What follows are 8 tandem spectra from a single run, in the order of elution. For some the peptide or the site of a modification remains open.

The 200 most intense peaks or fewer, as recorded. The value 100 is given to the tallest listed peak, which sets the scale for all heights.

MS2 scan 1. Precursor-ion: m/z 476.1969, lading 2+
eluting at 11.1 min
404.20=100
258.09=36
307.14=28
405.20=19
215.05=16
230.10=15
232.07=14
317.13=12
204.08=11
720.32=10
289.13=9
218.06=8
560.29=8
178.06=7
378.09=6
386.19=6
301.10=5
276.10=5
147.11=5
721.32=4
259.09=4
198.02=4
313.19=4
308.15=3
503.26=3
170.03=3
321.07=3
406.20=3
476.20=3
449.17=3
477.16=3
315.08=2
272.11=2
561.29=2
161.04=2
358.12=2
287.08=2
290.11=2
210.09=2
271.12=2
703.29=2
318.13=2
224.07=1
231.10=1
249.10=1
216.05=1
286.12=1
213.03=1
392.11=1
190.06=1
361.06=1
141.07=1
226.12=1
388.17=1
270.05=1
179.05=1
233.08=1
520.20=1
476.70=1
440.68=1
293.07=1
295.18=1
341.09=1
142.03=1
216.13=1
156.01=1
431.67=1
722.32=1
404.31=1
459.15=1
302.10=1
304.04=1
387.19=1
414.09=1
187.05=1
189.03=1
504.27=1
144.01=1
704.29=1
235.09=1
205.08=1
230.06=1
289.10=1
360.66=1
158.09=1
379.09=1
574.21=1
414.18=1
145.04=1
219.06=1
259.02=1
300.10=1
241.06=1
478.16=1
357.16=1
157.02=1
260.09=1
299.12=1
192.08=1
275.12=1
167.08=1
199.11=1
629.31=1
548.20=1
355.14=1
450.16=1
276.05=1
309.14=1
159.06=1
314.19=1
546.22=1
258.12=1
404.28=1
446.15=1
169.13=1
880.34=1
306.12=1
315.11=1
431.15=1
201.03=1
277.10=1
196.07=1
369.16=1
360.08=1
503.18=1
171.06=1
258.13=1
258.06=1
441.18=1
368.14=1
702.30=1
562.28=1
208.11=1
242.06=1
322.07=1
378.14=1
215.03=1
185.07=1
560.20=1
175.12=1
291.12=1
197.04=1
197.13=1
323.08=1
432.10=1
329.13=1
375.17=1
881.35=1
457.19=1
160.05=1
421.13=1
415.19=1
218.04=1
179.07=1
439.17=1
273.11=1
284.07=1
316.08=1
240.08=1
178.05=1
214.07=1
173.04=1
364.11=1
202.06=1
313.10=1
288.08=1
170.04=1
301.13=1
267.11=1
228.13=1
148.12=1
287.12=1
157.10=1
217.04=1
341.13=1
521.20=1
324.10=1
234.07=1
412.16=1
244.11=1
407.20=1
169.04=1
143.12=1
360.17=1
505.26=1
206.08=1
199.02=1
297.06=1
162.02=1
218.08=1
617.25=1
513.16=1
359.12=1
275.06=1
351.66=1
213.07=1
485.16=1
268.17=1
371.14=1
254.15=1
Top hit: AC(+57.02)C(+57.02)GVPC(+57.02)K
Conf.: 99%
Mods: carbamidomethylation on C2, carbamidomethylation on C3 and carbamidomethylation on C7
Molecular formula: C36H62N12O12S3
Mass error: +2.1 ppm
Taxon: Homo sapiens
Peak assignments:
m/z 147.11: y1
m/z 148.12: y1 isotope
m/z 157.10: int GV
m/z 169.13: int VP-CO
m/z 190.06: int C(+57.02)G-CO
m/z 197.13: int VP
m/z 204.08: a2
m/z 205.08: a2 isotope
m/z 214.07: b2-H2O
m/z 218.06: int C(+57.02)G
m/z 219.06: int C(+57.02)G isotope
m/z 230.10: int PC(+57.02)-CO
m/z 231.10: int PC(+57.02)-CO isotope
m/z 232.07: b2
m/z 233.08: b2 isotope
m/z 254.15: int GVP
m/z 258.09: int PC(+57.02)
m/z 289.13: y2-H2O
m/z 293.07: int C(+57.02)C(+57.02)-CO
m/z 307.14: y2
m/z 308.15: y2 isotope
m/z 317.13: int C(+57.02)GV
m/z 318.13: int C(+57.02)GV isotope
m/z 321.07: int C(+57.02)C(+57.02)
m/z 322.07: int C(+57.02)C(+57.02) isotope
m/z 357.16: int VPC(+57.02)
m/z 360.66: y6++
m/z 364.11: a3
m/z 378.09: int C(+57.02)C(+57.02)G
m/z 379.09: int C(+57.02)C(+57.02)G isotope
m/z 386.19: y3-H2O
m/z 387.19: y3-H2O isotope
m/z 392.11: b3
m/z 404.20: y3
m/z 405.20: y3 isotope
m/z 414.18: int C(+57.02)GVP
m/z 415.19: int C(+57.02)GVP isotope
m/z 440.68: y7++
m/z 441.18: y7++ isotope
m/z 476.20: p++
m/z 476.70: p++ isotope
m/z 477.16: int C(+57.02)C(+57.02)GV
m/z 478.16: int C(+57.02)C(+57.02)GV isotope
m/z 503.26: y4
m/z 504.27: y4 isotope
m/z 520.20: a5
m/z 521.20: a5 isotope
m/z 548.20: b5
m/z 560.29: y5
m/z 561.29: y5 isotope
m/z 703.29: y6-NH3
m/z 704.29: y6-NH3 isotope
m/z 720.32: y6
m/z 721.32: y6 isotope
m/z 722.32: y6 2nd isotope
m/z 880.34: y7
m/z 881.35: y7 isotope

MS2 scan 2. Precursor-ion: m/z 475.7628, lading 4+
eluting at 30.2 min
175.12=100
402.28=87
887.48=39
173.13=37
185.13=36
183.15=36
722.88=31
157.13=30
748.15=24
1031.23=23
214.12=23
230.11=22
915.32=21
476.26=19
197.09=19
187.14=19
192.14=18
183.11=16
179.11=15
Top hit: LAASLNEARQELSDKVR
Conf.: 90%
Mods: none
Molecular formula: C79H138N26O28
Mass error: +2.5 ppm
Taxon: Homo sapiens
Peak assignments:
m/z 157.13: a2
m/z 175.12: y1
m/z 185.13: b2
m/z 230.11: int AAS
m/z 402.28: y3
m/z 722.88: y12++

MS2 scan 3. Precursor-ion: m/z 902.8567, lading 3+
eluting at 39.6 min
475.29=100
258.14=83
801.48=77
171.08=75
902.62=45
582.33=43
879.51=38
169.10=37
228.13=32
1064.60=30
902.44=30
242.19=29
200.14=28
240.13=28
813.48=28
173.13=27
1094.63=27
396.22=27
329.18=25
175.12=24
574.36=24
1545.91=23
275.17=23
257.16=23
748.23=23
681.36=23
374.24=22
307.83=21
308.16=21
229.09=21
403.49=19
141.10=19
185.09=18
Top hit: KLKQEVSPALNNLQQTLNIVTVQK
Conf.: 90%
Mods: none
Molecular formula: C119H208N34O37
Mass error: +1.6 ppm
Taxon: Homo sapiens
Peak assignments:
m/z 242.19: b2
m/z 257.16: y2-H2O
m/z 258.14: y2-NH3
m/z 275.17: y2
m/z 329.18: int TLN
m/z 374.24: y3
m/z 396.22: int PALN
m/z 475.29: y4
m/z 574.36: y5
m/z 801.48: y7
m/z 813.48: b7

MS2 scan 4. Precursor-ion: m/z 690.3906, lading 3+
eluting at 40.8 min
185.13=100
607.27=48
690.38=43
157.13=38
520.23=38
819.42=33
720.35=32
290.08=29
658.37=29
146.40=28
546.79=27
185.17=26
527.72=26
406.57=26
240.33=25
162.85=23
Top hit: IAAPLTKVDEIVVLSGDNSK
Conf.: 90%
Mods: none
Molecular formula: C91H157N23O31
Mass error: +4.0 ppm
Taxon: Homo sapiens
Peak assignments:
m/z 157.13: a2
m/z 185.13: b2
m/z 520.23: y5
m/z 607.27: y6
m/z 720.35: y7
m/z 819.42: y8

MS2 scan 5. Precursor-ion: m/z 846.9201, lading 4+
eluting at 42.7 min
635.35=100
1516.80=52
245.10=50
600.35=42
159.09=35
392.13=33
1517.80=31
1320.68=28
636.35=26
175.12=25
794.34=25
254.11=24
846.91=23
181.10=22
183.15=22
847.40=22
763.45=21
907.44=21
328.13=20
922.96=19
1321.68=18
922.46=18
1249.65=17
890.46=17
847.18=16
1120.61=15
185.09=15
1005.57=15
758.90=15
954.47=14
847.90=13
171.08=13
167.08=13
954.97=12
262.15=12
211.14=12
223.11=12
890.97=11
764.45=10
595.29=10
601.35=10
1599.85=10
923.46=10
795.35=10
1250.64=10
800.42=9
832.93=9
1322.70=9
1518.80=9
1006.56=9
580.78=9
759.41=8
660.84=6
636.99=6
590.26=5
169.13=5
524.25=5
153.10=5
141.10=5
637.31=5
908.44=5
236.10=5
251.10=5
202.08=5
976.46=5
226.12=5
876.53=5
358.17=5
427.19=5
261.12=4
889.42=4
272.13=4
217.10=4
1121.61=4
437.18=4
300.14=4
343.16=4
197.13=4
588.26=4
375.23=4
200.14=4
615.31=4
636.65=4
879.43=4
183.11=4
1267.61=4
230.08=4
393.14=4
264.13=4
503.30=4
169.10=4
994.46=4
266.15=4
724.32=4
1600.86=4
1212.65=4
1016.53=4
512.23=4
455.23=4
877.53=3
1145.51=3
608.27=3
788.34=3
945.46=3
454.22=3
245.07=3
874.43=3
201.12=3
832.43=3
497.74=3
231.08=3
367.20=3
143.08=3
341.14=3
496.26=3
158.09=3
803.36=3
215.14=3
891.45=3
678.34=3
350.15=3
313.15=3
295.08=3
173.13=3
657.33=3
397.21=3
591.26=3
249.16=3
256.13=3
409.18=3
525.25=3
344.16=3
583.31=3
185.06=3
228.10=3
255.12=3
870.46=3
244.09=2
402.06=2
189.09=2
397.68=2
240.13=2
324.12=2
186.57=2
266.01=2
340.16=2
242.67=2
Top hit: NDKSYWLSTTAPLPM(+15.99)M(+15.99)PVAEDEIKPYISR
Conf.: 99%
Mods: oxidation on M15 and oxidation on M16
Molecular formula: C151H234N36O48S2
Mass error: +2.8 ppm
Taxon: Homo sapiens
Peak assignments:
m/z 141.10: int AP-CO
m/z 158.09: y1-NH3
m/z 159.09: W immonium
m/z 169.10: int AP
m/z 169.13: int PV-CO
m/z 171.08: b3-NH3++
m/z 173.13: int LS-CO
m/z 175.12: y1
m/z 183.11: int LS-H2O
m/z 183.15: int PL-CO
m/z 189.09: int ST
m/z 197.13: int PV
m/z 201.12: int LS
m/z 202.08: a2
m/z 211.14: int PL
m/z 217.10: int PM(+15.99)-CO
m/z 223.11: b4++
m/z 230.08: b2
m/z 245.10: int PM(+15.99)
m/z 251.10: int SY
m/z 261.12: int PY
m/z 262.15: y2
m/z 295.08: int M(+15.99)M(+15.99)
m/z 340.16: b3-H2O
m/z 341.14: b3-NH3
m/z 344.16: int M(+15.99)PV
m/z 350.15: int YW
m/z 358.17: b3
m/z 375.23: y3
m/z 392.13: int PM(+15.99)M(+15.99)
m/z 393.14: int PM(+15.99)M(+15.99) isotope
m/z 397.21: int PVAE
m/z 397.68: b6++
m/z 427.19: b4-H2O
m/z 437.18: int SYW
m/z 454.22: b7++
m/z 455.23: int PLPM(+15.99)
m/z 497.74: b8++
m/z 503.30: y8++
m/z 512.23: int PVAED
m/z 588.26: int PM(+15.99)M(+15.99)PV
m/z 590.26: b5-H2O
m/z 591.26: b5-H2O isotope
m/z 608.27: b5
m/z 635.35: y5
m/z 636.35: y5 isotope
m/z 636.65: y16+++
m/z 636.99: y16+++ isotope
m/z 660.84: y11++
m/z 758.90: y13++
m/z 763.45: y6
m/z 764.45: y6 isotope
m/z 794.34: b6
m/z 795.35: b6 isotope
m/z 800.42: y14-CH4SO++
m/z 832.43: y14++
m/z 876.53: y7
m/z 877.53: y7 isotope
m/z 879.43: a7
m/z 889.42: b7-H2O
m/z 907.44: b7
m/z 908.44: b7 isotope
m/z 922.46: y16-CH4SO++
m/z 922.96: y16-CH4SO++ isotope
m/z 923.46: y16-CH4SO++ 2nd isotope
m/z 945.46: y16-H2O++
m/z 954.47: y16++
m/z 954.97: y16++ isotope
m/z 976.46: b8-H2O
m/z 994.46: b8
m/z 1005.57: y8
m/z 1120.61: y9
m/z 1121.61: y9 isotope
m/z 1249.65: y10
m/z 1267.61: b11
m/z 1320.68: y11
m/z 1321.68: y11 isotope
m/z 1516.80: y13
m/z 1517.80: y13 isotope
m/z 1518.80: y13 2nd isotope
m/z 1599.85: y14-CH4SO
m/z 1600.86: y14-CH4SO isotope

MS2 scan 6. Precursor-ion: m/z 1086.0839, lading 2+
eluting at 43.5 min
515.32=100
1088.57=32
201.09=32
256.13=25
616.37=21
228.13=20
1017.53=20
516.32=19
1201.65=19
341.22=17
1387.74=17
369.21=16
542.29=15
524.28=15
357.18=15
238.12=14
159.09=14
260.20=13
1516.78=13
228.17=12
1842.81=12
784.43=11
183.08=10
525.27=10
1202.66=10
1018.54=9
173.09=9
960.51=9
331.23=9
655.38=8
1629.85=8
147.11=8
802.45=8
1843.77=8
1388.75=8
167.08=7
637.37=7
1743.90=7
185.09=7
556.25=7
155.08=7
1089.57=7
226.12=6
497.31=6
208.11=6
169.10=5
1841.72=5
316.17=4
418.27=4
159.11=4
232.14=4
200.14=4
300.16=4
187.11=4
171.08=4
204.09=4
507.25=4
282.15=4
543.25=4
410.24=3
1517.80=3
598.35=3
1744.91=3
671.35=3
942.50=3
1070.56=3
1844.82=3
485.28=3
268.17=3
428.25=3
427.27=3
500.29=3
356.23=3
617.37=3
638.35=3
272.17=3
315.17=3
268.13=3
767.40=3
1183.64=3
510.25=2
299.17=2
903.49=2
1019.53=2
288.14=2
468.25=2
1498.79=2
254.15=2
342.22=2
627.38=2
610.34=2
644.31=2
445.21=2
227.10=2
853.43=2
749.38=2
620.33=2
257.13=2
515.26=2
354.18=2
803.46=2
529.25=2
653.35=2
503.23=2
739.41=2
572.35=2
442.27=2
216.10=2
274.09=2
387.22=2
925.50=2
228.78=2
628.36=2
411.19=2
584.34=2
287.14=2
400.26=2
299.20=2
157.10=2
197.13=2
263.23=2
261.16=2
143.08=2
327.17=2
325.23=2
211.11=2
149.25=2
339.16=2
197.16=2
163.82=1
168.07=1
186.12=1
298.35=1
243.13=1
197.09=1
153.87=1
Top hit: EAVKNLEWIAGGTWTPSALK
Conf.: 99%
Mods: none
Molecular formula: C100H155N25O29
Mass error: +5.1 ppm
Taxon: Homo sapiens
Peak assignments:
m/z 147.11: y1
m/z 157.10: int PS-CO
m/z 159.09: W immonium
m/z 167.08: int PS-H2O
m/z 173.09: a2
m/z 183.08: b2-H2O
m/z 185.09: int PS
m/z 200.14: int NL-CO
m/z 201.09: b2
m/z 216.10: int GGT
m/z 228.13: int NL
m/z 228.17: int VK
m/z 238.12: int PSA-H2O
m/z 243.13: int LE
m/z 256.13: int PSA
m/z 257.13: int PSA isotope
m/z 260.20: y2
m/z 282.15: b3-H2O
m/z 287.14: int AGGT
m/z 288.14: int TW
m/z 299.17: int IAGG
m/z 300.16: b3
m/z 331.23: y3
m/z 342.22: int VKN
m/z 356.23: int KNL
m/z 357.18: int NLE
m/z 369.21: int PSAL
m/z 400.26: y4-H2O
m/z 410.24: b4-H2O
m/z 418.27: y4
m/z 428.25: b4
m/z 497.31: y5-H2O
m/z 515.32: y5
m/z 516.32: y5 isotope
m/z 524.28: b5-H2O
m/z 525.27: b5-NH3
m/z 542.29: b5
m/z 543.25: int NLEW
m/z 598.35: y6-H2O
m/z 616.37: y6
m/z 617.37: y6 isotope
m/z 627.38: a6
m/z 637.37: b6-H2O
m/z 638.35: b6-NH3
m/z 655.38: b6
m/z 767.40: b7-NH3
m/z 784.43: b7
m/z 802.45: y7
m/z 903.49: y8
m/z 942.50: y9-H2O
m/z 960.51: y9
m/z 1017.53: y10
m/z 1018.54: y10 isotope
m/z 1070.56: y11-H2O
m/z 1088.57: y11
m/z 1089.57: y11 isotope
m/z 1183.64: y12-H2O
m/z 1201.65: y12
m/z 1202.66: y12 isotope
m/z 1387.74: y13
m/z 1388.75: y13 isotope
m/z 1498.79: y14-H2O
m/z 1516.78: y14
m/z 1517.80: y14 isotope
m/z 1629.85: y15
m/z 1743.90: y16
m/z 1744.91: y16 isotope

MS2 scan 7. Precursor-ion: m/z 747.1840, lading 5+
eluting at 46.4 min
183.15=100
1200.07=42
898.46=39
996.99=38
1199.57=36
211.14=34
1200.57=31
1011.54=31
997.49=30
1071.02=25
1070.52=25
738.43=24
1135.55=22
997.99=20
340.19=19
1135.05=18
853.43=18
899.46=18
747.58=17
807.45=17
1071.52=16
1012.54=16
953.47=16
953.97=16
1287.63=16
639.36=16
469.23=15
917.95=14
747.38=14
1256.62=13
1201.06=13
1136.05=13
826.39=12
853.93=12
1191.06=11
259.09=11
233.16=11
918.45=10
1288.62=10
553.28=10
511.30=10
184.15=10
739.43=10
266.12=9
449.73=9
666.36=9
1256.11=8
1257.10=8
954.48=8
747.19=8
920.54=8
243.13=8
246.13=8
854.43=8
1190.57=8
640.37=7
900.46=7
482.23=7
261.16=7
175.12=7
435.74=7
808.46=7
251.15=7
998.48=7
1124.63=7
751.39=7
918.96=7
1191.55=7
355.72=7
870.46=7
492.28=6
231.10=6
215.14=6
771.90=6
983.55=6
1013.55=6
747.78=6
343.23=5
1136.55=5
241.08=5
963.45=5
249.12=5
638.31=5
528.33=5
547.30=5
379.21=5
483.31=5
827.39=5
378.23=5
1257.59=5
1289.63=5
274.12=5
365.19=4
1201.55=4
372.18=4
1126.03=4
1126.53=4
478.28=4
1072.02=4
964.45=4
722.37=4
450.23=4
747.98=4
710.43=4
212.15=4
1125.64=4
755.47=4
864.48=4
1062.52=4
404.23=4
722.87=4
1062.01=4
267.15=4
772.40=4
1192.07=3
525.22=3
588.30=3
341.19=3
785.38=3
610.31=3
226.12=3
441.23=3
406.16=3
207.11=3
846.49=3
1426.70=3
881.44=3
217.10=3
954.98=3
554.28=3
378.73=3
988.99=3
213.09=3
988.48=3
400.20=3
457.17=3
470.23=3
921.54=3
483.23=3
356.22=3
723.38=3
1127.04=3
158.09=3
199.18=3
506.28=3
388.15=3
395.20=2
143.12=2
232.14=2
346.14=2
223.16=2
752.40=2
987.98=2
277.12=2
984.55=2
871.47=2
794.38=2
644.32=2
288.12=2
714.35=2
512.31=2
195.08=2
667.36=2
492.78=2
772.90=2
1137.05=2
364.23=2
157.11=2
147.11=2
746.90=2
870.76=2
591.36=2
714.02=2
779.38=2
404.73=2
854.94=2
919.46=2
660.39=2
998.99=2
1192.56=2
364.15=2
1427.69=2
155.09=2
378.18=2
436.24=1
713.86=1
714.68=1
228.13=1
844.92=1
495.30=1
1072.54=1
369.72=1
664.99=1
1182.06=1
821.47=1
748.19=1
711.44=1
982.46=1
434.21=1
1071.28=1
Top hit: FLLHQVC(+57.02)IIPIEEFSAEYVRPQVHC(+57.02)IASYGR
Conf.: 99%
Mods: carbamidomethylation on C7 and carbamidomethylation on C25
Molecular formula: C170H259N45O46S2
Mass error: +2.2 ppm
Taxon: Homo sapiens
Peak assignments:
m/z 157.11: y1-H2O
m/z 158.09: y1-NH3
m/z 175.12: y1
m/z 183.15: int IP-CO
m/z 184.15: int IP-CO isotope
m/z 211.14: int IP
m/z 212.15: int IP isotope
m/z 215.14: int IE-CO
m/z 223.16: int LH-CO
m/z 226.12: int PQ
m/z 228.13: int QV
m/z 231.10: int EE-CO
m/z 232.14: y2
m/z 233.16: a2
m/z 241.08: int EE-H2O
m/z 243.13: int IE
m/z 246.13: int C(+57.02)I-CO
m/z 249.12: int EF-CO
m/z 251.15: int LH
m/z 259.09: int EE
m/z 261.16: b2
m/z 266.12: int HQ
m/z 274.12: int C(+57.02)I
m/z 277.12: int EF
m/z 288.12: int SAE
m/z 340.19: int PIE
m/z 341.19: int PIE isotope
m/z 346.14: int EFS-H2O
m/z 364.15: int EFS
m/z 364.23: int LLH
m/z 365.19: int HQV
m/z 369.72: b6++
m/z 372.18: int IEE
m/z 378.18: y3-NH3
m/z 379.21: int LHQ
m/z 395.20: y3
m/z 406.16: int EEF
m/z 449.73: b7++
m/z 450.23: b7++ isotope
m/z 469.23: int PIEE
m/z 470.23: int PIEE isotope
m/z 478.28: int LHQV
m/z 482.23: y4
m/z 483.23: y4 isotope
m/z 483.31: a4
m/z 506.28: b8++
m/z 511.30: b4
m/z 512.31: b4 isotope
m/z 525.22: int HQVC(+57.02)
m/z 553.28: y5
m/z 554.28: y5 isotope
m/z 639.36: b5
m/z 640.37: b5 isotope
m/z 664.99: y17+++
m/z 666.36: y6
m/z 667.36: y6 isotope
m/z 710.43: a6
m/z 711.44: a6 isotope
m/z 713.86: y12-NH3++
m/z 714.02: y18+++
m/z 714.35: y18+++ isotope
m/z 722.37: y12++
m/z 722.87: y12++ isotope
m/z 738.43: b6
m/z 739.43: b6 isotope
m/z 771.90: y13++
m/z 772.40: y13++ isotope
m/z 772.90: y13++ 2nd isotope
m/z 826.39: y7
m/z 827.39: y7 isotope
m/z 844.92: y14-NH3++
m/z 853.43: y14++
m/z 853.93: y14++ isotope
m/z 854.43: y14++ 2nd isotope
m/z 854.94: y14++ 3rd isotope
m/z 870.46: b14++
m/z 881.44: b7-NH3
m/z 898.46: b7
m/z 899.46: b7 isotope
m/z 900.46: b7 2nd isotope
m/z 917.95: y15++
m/z 918.45: y15++ isotope
m/z 918.96: y15++ 2nd isotope
m/z 919.46: y15++ 3rd isotope
m/z 953.47: y16++
m/z 953.97: y16++ isotope
m/z 954.48: y16++ 2nd isotope
m/z 954.98: y16++ 3rd isotope
m/z 963.45: y8
m/z 964.45: y8 isotope
m/z 983.55: a8
m/z 984.55: a8 isotope
m/z 987.98: y17-H2O++
m/z 988.48: y17-H2O++ isotope
m/z 988.99: y17-H2O++ 2nd isotope
m/z 996.99: y17++
m/z 997.49: y17++ isotope
m/z 997.99: y17++ 2nd isotope
m/z 998.48: y17++ 3rd isotope
m/z 1011.54: b8
m/z 1012.54: b8 isotope
m/z 1013.55: b8 2nd isotope
m/z 1062.01: y18-NH3++
m/z 1062.52: y18-NH3++ isotope
m/z 1070.52: y18++
m/z 1071.02: y18++ isotope
m/z 1071.52: y18++ 2nd isotope
m/z 1072.02: y18++ 3rd isotope
m/z 1124.63: b9
m/z 1126.03: y19-H2O++
m/z 1126.53: y19-H2O++ isotope
m/z 1135.05: y19++
m/z 1135.55: y19++ isotope
m/z 1136.05: y19++ 2nd isotope
m/z 1136.55: y19++ 3rd isotope
m/z 1190.57: y10
m/z 1199.57: y20++
m/z 1200.07: y20++ isotope
m/z 1200.57: y20++ 2nd isotope
m/z 1201.06: y20++ 3rd isotope
m/z 1256.11: y21++
m/z 1256.62: y21++ isotope
m/z 1287.63: y11
m/z 1288.62: y11 isotope
m/z 1289.63: y11 2nd isotope
m/z 1426.70: y12-NH3

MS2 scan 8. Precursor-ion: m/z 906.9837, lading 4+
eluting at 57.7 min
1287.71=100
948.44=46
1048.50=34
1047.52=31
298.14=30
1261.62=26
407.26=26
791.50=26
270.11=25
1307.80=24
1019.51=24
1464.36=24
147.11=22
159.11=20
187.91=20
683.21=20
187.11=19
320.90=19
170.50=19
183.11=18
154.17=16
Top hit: EFREVSEAVVDTLESEYLKIPGDQVVSVVFIK
Conf.: 60%
Peak assignments:
m/z 147.11: y1
m/z 159.11: int VS-CO
m/z 187.11: int VS
m/z 270.11: int PGD
m/z 407.26: y3
m/z 791.50: y7
m/z 948.44: b8
m/z 1019.51: a9
m/z 1047.52: b9
m/z 1261.62: b11
m/z 1287.71: y12

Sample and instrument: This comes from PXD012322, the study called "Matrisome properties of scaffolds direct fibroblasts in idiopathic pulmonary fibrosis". The sample material stems from Homo sapiens. Lyophilized scaffold slices homogenized in 8 M urea, reduced, alkylated, trypsin digested, desalted on C18 or SOLA-SPE; 1 µg peptides on 25 cm EASY-spray column, EASY-nLC 1000, 60 min gradient, Q Exactive Plus top-15 DDA. The sample: clinical group: healthy. The digestion used trypsin. Fragmented by HCD.